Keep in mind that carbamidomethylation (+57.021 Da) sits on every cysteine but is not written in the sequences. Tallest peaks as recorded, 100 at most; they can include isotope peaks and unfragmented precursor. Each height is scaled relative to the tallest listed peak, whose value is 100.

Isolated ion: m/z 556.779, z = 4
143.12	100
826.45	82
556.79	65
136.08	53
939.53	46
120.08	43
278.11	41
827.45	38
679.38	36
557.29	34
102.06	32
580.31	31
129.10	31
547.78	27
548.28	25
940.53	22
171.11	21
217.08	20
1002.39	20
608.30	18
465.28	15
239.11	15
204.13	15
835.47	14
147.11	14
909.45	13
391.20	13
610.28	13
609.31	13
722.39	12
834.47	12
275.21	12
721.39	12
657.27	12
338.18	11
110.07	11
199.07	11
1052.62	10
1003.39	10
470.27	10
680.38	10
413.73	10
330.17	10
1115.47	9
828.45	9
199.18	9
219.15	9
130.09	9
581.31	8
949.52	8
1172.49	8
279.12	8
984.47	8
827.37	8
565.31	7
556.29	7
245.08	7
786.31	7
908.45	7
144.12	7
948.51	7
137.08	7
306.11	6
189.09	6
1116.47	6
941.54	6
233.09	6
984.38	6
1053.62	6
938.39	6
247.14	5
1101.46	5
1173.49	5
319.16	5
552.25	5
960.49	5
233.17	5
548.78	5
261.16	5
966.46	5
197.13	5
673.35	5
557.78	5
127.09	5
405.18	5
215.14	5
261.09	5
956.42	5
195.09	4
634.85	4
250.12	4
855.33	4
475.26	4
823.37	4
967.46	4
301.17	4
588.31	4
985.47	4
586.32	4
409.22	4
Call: AVTHVGM(+15.99)DESEIIFVDW(+3.99)KK (prob. 90%)
Chemical formula: C99H154N24O32S
Explained intensity: 60%
Backbone bonds with an ion: 13 of 18
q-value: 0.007
Identified fragments:
- 102.06: imm(E)
- 110.07: imm(H)
- 120.08: imm(F)
- 129.10: y1-H2O
- 130.09: y1-NH3
- 143.12: a2
- 144.12: a2 isotope
- 147.11: y1
- 171.11: b2
- 189.09: internal ES-CO
- 199.07: internal ES-H2O
- 217.08: internal ES
- 219.15: internal FV-CO
- 233.17: internal IF-CO
- 239.11: internal TH
- 245.08: internal DE
- 247.14: internal FV
- 261.16: internal IF
- 275.21: y2
- 278.11: internal DW(+3.99)-CO
- 279.12: internal DW(+3.99)-CO isotope
- 306.11: internal DW(+3.99)
- 330.17: internal SEI
- 338.18: internal VTH
- 405.18: internal VDW(+3.99)
- 409.22: b4
- 413.73: y6++
- 465.28: y3
- 470.27: y7++
- 552.25: internal FVDW(+3.99)
- 565.31: b6
- 580.31: y4
- 581.31: y4 isotope
- 634.85: y10++
- 679.38: y5
- 680.38: y5 isotope
- 826.45: y6
- 827.37: b8
- 827.45: y6 isotope
- 828.45: y6 2nd isotope
- 908.45: y15++
- 939.53: y7
- 940.53: y7 isotope
- 941.54: y7 2nd isotope
- 956.42: b9
- 1052.62: y8
- 1053.62: y8 isotope
- 1172.49: b11
- 1173.49: b11 isotope

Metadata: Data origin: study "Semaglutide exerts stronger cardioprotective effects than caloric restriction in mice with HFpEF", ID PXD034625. Species: Mus musculus. Conditions of this sample: material: blood plasma. Proteins were cut into peptides with trypsin. Spectra were acquired by HCD fragmentation.